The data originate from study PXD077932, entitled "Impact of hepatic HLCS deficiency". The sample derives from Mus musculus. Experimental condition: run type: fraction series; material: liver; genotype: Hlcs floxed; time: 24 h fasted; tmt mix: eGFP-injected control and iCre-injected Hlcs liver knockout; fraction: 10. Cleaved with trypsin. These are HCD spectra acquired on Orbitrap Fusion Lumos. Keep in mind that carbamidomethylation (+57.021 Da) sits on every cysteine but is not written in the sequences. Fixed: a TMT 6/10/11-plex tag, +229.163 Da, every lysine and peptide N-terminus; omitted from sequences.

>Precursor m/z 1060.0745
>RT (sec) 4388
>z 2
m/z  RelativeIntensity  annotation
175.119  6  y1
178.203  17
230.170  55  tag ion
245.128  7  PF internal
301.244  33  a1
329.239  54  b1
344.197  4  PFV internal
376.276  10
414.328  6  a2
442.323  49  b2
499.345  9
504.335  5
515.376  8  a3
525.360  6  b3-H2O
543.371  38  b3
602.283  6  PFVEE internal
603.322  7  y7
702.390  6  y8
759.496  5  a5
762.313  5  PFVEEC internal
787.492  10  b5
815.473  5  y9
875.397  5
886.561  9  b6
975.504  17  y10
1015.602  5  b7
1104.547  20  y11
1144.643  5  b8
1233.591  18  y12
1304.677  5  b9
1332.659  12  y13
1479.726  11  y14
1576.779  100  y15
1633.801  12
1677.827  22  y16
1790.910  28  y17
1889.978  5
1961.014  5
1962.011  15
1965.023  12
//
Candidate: VLTPFVEECLVAAAGGTR
ID confidence: near certain
Precursor error: -0.1 ppm; Backbone bonds with an ion: 12 of 17; Source protein: Electrogenic aspartate/glutamate antiporter SLC25A13, mitochondrial (Slc25a13, Q9QXX4); Residues: 194-211; Organism: Mus musculus; Observed mass: 2118.134 Da; Order not shown by the fragments: A12-T17